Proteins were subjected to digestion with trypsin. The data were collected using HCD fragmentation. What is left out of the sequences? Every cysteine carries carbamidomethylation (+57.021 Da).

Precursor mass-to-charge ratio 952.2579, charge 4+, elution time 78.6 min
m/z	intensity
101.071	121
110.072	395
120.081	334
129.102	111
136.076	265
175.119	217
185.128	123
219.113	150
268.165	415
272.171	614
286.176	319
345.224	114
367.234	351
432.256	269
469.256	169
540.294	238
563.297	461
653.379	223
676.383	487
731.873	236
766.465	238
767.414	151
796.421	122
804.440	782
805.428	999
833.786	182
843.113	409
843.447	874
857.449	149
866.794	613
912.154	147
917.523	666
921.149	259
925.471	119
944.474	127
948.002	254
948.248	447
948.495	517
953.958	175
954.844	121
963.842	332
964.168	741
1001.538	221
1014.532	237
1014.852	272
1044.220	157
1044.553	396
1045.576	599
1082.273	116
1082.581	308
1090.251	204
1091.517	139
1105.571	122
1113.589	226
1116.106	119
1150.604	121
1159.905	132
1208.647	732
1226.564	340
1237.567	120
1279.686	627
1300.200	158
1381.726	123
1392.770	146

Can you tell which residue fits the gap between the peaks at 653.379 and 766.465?
The observed gap, 113.086, agrees with the residue mass of leucine or isoleucine (L/I), 113.084.

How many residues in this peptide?
Its length is 34 residues.

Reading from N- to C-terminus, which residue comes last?
That is arginine (R).

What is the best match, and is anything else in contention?
1. AFLHALLHSDNTAALHHLTVHNIAYQLQLMSAVR [0.99]

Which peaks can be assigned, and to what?
101.071: immonium Q
110.072: immonium H
120.081: immonium F
136.076: immonium Y
175.119: y1
185.128: internal AL
219.113: b2
345.224: y3
432.256: y4
469.256: b4
540.294: b5
563.297: y5
653.379: b6
676.383: y6
731.873: b14²⁺
766.465: b7
767.414: b21³⁺
804.440: y7
805.428: b22³⁺
843.113: b23³⁺
843.447: b23³⁺ iso1
866.794: b24³⁺
917.523: y8
921.149: b25³⁺
925.471: b17²⁺
948.002: p-NH3⁴⁺
948.248: p-NH3⁴⁺ iso1
948.495: p-NH3⁴⁺ iso2
963.842: b26³⁺
964.168: b26³⁺ iso1
1001.538: b27³⁺
1044.220: b28³⁺
1044.553: b28³⁺ iso1
1045.576: y9
1105.571: b10
1116.106: y19²⁺
1150.604: b21²⁺
1208.647: y10
1279.686: y11
1392.770: y12